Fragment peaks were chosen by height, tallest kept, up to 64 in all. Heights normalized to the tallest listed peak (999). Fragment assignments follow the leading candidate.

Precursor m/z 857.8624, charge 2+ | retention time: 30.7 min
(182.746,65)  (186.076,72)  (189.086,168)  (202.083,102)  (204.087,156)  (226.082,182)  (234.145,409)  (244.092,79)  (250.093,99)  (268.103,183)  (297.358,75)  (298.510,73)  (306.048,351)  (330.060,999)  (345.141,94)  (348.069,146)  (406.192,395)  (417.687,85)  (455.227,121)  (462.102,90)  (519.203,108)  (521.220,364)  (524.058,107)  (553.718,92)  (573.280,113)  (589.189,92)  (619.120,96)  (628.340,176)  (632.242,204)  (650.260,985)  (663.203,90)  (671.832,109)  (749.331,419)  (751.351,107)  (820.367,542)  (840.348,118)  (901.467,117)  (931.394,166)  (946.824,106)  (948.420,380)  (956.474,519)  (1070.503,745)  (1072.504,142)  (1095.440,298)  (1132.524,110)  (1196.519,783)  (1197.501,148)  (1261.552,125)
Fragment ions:
- y2, 234.15
- y4, 406.19
- y5, 521.22
- y6, 650.26
- y7, 749.33
- y8, 820.37
- y9, 948.42
- y11, 1196.52
- b2, 189.09
- b5, 519.20
- y9-NH3, 931.39
- y12-CH4SO, 1261.55
- internal-SN, 202.08
- internal-NE-H2O, 226.08
- internal-NE, 244.09
- internal-NET, 345.14
Peptide call: STSNETM[Oxidation]QAVEDGDSK
Confidence: very high, 99%
Share of listed intensity explained: 47%
From protein: Glutamine and serine-rich protein 1 (QSER1, Q2KHR3)
Protein's organism: Homo sapiens
Observed mass: 1713.710 Da

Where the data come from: The sample analysed here came from Homo sapiens. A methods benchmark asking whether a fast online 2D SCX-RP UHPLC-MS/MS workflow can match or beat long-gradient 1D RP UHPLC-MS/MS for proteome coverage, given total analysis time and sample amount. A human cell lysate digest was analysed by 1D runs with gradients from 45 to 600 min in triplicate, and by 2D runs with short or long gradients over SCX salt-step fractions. Conditions of this sample: run type: fraction series; material: cell lysate tryptic digest; method: 2D SCX-RP UHPLC-MS/MS, short gradients; fraction: SCX flow-through. Cleaved with trypsin. Ions fragmented via HCD.